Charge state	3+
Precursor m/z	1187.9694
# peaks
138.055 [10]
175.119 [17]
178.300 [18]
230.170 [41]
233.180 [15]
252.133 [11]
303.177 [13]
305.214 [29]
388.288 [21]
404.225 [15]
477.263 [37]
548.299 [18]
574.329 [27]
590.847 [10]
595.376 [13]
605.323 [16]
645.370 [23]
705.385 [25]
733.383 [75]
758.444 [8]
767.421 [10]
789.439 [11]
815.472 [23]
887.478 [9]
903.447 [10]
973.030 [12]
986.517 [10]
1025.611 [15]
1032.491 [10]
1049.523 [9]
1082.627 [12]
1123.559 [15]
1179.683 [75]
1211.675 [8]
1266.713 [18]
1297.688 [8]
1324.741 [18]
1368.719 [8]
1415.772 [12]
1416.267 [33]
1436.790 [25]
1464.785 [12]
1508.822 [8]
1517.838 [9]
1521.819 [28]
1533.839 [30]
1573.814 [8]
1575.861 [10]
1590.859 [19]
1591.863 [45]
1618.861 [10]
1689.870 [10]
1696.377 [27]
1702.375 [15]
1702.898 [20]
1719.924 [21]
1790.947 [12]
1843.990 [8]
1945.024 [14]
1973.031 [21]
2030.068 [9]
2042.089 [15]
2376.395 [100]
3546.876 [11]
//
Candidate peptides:
* [TMTpro]-GDAGQP[Oxidation]GEK[TMTpro]GPPGAQGPP[Oxidation]GSPGPLGIAGLTGAR - 75%
Labelled peaks: 175.119 y1 +R, 303.177 y3 +GA, 404.225 y4 +T, 574.329 y6 +GL, 645.370 y7 +A, 758.444 y8 +I, 815.472 y9 +G, 1025.611 y11 +PL, 1082.627 y12 +G, 1179.683 y13 +P, 1266.713 y14 +S, 1436.790 y16 +P[Oxidation]G, 1533.839 y17 +P, 767.421 y17^2, 1590.859 y18 +G, 477.263 b2 +[TMTpro]-GD, 548.299 b3 +A, 605.323 b4 +G, 733.383 b5 +Q, 903.447 b7 +P[Oxidation]G, 1032.491 b8 +E, 1464.785 b9 +K[TMTpro], 1521.819 b10 +G, 1618.861 b11 +P, 1843.990 b14 +PGA, 986.517 b15^2 +Q, 705.385 a5, 252.133 int. GPP, 789.439 int. P[Oxidation]GEK[TMTpro]G, 305.214 tag ion

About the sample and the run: The sample was prepared from Mus musculus. Experimental condition: strain: C57BL/6J; genotype: wild type; mixed in run: ages 6, 15, 24 and 30 months. The peptides result from digestion with trypsin. MS used: Orbitrap Fusion Lumos.